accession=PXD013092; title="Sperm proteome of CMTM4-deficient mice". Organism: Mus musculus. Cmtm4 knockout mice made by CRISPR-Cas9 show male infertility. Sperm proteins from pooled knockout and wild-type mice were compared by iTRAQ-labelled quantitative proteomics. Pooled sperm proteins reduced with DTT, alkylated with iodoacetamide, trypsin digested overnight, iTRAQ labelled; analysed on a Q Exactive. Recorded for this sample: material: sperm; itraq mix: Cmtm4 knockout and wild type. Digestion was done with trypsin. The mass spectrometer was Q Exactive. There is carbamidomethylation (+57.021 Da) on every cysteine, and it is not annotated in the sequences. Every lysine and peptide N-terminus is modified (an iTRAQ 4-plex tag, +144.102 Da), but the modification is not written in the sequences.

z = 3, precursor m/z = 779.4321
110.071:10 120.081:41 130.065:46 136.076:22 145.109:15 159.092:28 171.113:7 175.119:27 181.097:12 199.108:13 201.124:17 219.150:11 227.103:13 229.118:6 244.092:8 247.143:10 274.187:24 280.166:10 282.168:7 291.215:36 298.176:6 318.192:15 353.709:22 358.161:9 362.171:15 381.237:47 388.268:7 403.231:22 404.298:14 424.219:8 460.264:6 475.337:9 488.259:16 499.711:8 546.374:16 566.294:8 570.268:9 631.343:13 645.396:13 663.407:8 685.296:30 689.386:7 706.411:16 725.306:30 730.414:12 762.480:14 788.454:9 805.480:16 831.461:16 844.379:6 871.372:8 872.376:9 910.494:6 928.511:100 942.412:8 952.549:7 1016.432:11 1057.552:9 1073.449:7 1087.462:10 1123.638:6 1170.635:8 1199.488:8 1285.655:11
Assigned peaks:
mz,ion
110.07,imm(H)
120.08,imm(F)
145.11,cleaved tag
171.11,internal AV
175.12,y1+
181.10,internal PT-H2O
199.11,internal PT
201.12,internal TV
219.15,internal VF-CO
227.10,internal EP
229.12,internal DL
247.14,internal VF
274.19,y2+
280.17,internal PTV-H2O
282.17,b1+
298.18,internal PTV
318.19,b4++
353.71,b5++
358.16,internal DLE
362.17,internal FVD
381.24,b2+
403.23,y3+
631.34,y5+
689.39,b5-NH3+
706.41,b5+
730.41,y6+
788.45,b6-NH3+
805.48,b6+
831.46,y7+
910.49,y8-H2O+
928.51,y8+
952.55,b7+
1057.55,y9+
1170.64,y10+
1285.66,y11+
Plausible peptides:
- HVPR[+0.9840]AVFVDLEPTVIDEVR (prob. 90%)
Elemental formula: C103[13C]3H170N27[15N]O31; Calculated monoisotopic mass: 2335.2658 Da; Mass error: +3.7 ppm; Explained intensity: 59%; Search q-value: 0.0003; Residues the ladder does not order: P3-R4, I15-D16